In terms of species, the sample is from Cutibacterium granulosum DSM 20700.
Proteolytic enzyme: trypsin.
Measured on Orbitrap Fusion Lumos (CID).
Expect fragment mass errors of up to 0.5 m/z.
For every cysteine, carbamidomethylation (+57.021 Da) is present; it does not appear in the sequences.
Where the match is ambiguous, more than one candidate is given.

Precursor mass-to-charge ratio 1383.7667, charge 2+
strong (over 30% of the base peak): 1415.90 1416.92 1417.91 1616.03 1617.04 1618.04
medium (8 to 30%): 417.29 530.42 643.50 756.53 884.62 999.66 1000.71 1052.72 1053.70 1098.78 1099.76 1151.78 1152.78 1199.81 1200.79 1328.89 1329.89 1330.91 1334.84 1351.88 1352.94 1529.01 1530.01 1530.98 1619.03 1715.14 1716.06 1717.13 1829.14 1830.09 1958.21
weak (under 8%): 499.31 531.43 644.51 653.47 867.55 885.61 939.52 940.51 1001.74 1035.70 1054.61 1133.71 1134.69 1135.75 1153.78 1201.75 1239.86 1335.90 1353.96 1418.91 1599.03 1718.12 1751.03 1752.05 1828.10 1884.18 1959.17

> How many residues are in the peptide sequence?
Residues: 26.

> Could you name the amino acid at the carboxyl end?
K, lysine.

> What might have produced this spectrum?
VLTGQPVDELVSLSETVDQLIIGVNK
How sure: firm

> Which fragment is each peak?
1415.90 -> y13, 1616.03 -> y15, 999.66 -> y9, 530.42 -> y5, 1151.78 -> b11, 1000.71 -> y9 isotope, 1152.78 -> b11 isotope, 1328.89 -> y12, 417.29 -> y4, 1199.81 -> y11, 643.50 -> y6, 1334.84 -> b13-NH3, 1715.14 -> y16, 1529.01 -> y14, 884.62 -> y8, 1351.88 -> b13, 1098.78 -> y10, 756.53 -> y7, 1052.72 -> b10, 531.43 -> y5 isotope, 939.52 -> b9, 1133.71 -> b11-H2O, 1828.10 -> y17, 1599.03 -> y15-NH3, 499.31 -> b5, 867.55 -> y8-NH3, 1335.90 -> b13-NH3 isotope, 1752.05 -> b17-NH3 isotope, 1751.03 -> b17-NH3, 1035.70 -> b10-NH3

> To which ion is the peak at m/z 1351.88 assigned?
The peak at m/z 1351.88 belongs to b13, i.e. the first 13 residues (VLTGQPVDELVSL), charge 1+.

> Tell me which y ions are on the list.
y4, y5, y6, y7, y8, y9, y10, y11, y12, y13, y14, y15, y16 and y17.